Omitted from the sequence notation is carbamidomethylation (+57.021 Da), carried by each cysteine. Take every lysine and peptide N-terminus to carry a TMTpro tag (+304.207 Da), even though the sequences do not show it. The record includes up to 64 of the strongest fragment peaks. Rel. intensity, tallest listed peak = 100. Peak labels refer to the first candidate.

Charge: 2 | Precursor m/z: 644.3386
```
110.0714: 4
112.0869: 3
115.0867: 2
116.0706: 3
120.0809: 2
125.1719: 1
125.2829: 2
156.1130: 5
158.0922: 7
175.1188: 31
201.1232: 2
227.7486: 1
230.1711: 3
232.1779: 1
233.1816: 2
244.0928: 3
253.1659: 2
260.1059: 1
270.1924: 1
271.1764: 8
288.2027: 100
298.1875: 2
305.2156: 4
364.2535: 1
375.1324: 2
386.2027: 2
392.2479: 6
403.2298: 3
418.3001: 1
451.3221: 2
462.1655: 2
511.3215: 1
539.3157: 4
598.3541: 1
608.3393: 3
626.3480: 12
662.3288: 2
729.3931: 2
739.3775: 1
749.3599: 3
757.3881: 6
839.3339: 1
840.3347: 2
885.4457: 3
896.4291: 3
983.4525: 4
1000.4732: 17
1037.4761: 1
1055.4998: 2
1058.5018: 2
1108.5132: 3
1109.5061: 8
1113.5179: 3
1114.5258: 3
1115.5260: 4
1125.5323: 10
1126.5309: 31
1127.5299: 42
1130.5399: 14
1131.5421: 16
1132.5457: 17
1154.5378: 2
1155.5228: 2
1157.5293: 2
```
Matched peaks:
ion	m/z
y2	288.2027
y1	175.1188
b6	1000.4732
b3	626.3480
y2-NH3	271.1764
y1-NH3	158.0922
b1	392.2479
b4	757.3881
b2	539.3157
tag ion	305.2156
b6-NH3	983.4525
y3	403.2298
b5	885.4457
y7	896.4291
b3-H2O	608.3393
y6	749.3599
immonium R-NH3	112.0869
internal-QD	244.0928
internal-MQD	375.1324
y3-NH3	386.2027
immonium F	120.0809
a4	729.3931
y5	662.3288
internal-SMQD	462.1655
y2-H2O	270.1924
a1	364.2535
a2	511.3215
b4-H2O	739.3775
internal-MQ	260.1059
a3	598.3541
Hits: {"SFSMQDLR": "almost certain, 99%"}
Precursor error: +1.0 ppm; Intensity explained: 54%; Bond coverage: 7 of 7; Organism: Homo sapiens; Observed mass: 1286.663 Da

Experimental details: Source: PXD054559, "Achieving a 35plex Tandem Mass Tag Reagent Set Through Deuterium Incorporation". Taxon: Homo sapiens. The sample: material: cells. Protease used: trypsin. Fragmentation used: HCD.